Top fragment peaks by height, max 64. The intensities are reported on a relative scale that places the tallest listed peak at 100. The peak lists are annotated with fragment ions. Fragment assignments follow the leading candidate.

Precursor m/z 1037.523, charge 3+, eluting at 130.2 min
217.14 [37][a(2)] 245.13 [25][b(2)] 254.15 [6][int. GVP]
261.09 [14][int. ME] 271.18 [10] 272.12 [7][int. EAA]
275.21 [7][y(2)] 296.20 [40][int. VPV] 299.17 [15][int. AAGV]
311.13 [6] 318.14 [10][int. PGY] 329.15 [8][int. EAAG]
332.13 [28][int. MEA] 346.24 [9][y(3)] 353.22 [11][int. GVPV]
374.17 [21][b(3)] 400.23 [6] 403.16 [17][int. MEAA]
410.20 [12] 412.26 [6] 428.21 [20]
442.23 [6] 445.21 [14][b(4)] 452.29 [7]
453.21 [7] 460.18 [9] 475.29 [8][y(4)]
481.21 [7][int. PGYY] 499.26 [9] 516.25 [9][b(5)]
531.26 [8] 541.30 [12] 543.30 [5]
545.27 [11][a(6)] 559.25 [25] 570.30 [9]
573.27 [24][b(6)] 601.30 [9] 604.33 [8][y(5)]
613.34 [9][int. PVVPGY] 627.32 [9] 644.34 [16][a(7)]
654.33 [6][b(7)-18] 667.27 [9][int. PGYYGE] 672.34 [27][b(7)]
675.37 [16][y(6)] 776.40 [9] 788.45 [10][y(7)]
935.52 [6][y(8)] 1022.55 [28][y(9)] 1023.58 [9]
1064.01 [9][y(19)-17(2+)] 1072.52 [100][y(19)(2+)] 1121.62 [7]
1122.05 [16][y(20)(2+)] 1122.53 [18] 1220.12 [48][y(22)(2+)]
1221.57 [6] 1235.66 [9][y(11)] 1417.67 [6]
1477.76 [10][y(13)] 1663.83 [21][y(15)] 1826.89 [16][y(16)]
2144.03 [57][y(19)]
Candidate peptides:
1) IMEAAGVPVVPGYYGENQNVSFLAEEAKK - 99%
Theoretical neutral mass: 3109.5430 Da
Intensity explained: 77%
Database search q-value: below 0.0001
Protein match: Methylcrotonoyl-coa carboxylase biotinylated subunitprotein-like protein (LtaPh_3136200, A0A640KPA4)
Protein positions: 178-206
Organism: Leishmania tarentolae
Order taken from the database: I1-M2, P8-V9, P11-Y13, G15-E16, N17-Q18, N19-V20

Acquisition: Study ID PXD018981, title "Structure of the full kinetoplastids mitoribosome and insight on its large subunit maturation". Species in the dataset: Leishmania tarentolae and Trypanosoma cruzi cruzi. The protease used was trypsin. Acquisition details: instrument Q Exactive, fragmentation HCD.